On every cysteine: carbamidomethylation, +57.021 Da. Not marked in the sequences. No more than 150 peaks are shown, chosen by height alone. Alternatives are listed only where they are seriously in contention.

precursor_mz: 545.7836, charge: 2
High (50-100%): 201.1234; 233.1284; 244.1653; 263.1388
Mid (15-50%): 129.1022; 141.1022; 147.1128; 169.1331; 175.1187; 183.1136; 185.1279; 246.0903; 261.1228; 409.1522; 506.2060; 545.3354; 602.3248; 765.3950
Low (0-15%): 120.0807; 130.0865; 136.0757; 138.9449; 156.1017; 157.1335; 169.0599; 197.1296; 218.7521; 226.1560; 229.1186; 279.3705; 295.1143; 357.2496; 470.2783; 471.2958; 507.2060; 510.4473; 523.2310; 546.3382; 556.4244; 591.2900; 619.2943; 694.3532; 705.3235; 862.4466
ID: DLPYMNLPK - confident
Calculated monoisotopic mass: 1089.5529 Da
Mass error: -0.2 ppm
Matched intensity: 46%
Bond coverage: 6 of 8
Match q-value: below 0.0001
Neutral mass: 1089.553 Da
Assigned peaks:
y1-H2O	129.1022
y1-NH3	130.0865
imm. Y	136.0757
y1	147.1128
a2	201.1234
y2-H2O	226.1560
b2	229.1186
y2	244.1653
y3	357.2496
internal YMN	409.1522
y4	471.2958
internal PYMN	506.2060
internal PYMN 13C	507.2060
internal PYMNL	619.2943
y6	765.3950
y7	862.4466

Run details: Organisms in this study: Candida albicans and Proteus mirabilis HI4320. Conditions of this sample: strain: HI4320; medium: KBM cell culture medium; treatment: none (unconditioned medium); time: 5 h. Protein digestion was performed with trypsin. Data acquired on Q Exactive HF.